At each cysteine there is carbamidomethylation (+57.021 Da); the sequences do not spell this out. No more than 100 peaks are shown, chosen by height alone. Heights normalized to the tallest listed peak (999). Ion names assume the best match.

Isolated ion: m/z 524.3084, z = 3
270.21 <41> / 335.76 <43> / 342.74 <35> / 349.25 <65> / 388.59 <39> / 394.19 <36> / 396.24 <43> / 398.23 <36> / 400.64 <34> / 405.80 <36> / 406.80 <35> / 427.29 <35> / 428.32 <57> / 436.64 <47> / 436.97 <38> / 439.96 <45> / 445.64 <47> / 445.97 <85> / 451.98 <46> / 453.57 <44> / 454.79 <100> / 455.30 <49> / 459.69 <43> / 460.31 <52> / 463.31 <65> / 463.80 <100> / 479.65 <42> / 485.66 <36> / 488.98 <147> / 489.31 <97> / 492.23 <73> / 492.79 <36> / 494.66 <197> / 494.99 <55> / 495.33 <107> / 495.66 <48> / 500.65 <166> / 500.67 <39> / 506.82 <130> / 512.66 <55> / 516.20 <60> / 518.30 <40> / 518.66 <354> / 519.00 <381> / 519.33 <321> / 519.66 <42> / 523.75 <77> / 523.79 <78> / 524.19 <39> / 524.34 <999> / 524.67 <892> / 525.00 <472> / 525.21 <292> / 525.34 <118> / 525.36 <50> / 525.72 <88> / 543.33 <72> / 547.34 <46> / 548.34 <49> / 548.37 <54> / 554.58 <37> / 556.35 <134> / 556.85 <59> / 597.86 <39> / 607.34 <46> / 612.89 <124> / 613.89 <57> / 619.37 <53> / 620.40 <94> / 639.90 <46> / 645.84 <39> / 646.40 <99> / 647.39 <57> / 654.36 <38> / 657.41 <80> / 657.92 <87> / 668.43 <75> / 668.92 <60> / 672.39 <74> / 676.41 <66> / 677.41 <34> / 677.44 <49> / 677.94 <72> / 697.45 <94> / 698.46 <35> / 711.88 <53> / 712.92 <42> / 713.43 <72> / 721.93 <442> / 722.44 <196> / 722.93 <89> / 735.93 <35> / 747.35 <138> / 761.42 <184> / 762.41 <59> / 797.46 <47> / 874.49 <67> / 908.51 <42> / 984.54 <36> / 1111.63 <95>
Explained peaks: 405.80 = b7^2+; 460.31 = y4; 463.31 = b8^2+; 494.66 = b13^3+; 506.82 = b9^2+; 518.66 = precursor-18^3+; 556.35 = b10^2+; 620.40 = b11^2+; 646.40 = y6; 657.41 = y12^2+; 697.45 = b6; 698.46 = b6 13C; 721.93 = y13^2+; 761.42 = y7; 762.41 = y7 13C; 874.49 = y8; 1111.63 = b10
Assignment: KEARLVLDSVKLEA (99%)
Modifications: none; Molecular formula: C69H123N19O22; Theoretical neutral mass: 1569.9090 Da; Bond coverage: 9 of 13; Source protein: Tubulin-specific chaperone A (TBCA, O75347); Protein's organism: Homo sapiens; Measured neutral mass: 1569.903 Da

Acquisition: Organism: Homo sapiens. Proteogenomic atlas of the healthy human neural retina, combining long-read RNA sequencing, whole-genome sequencing and shotgun proteomics to find novel transcript and protein isoforms. Neural retina from three donors without visual impairment was digested with several proteases to maximise coverage and searched against a custom database of predicted novel open reading frames. Proteolysis: chymotrypsin. The experiment used timsTOF Pro 2 as its mass spectrometer. Low-resolution MS/MS; allow 0.5 m/z on fragment masses.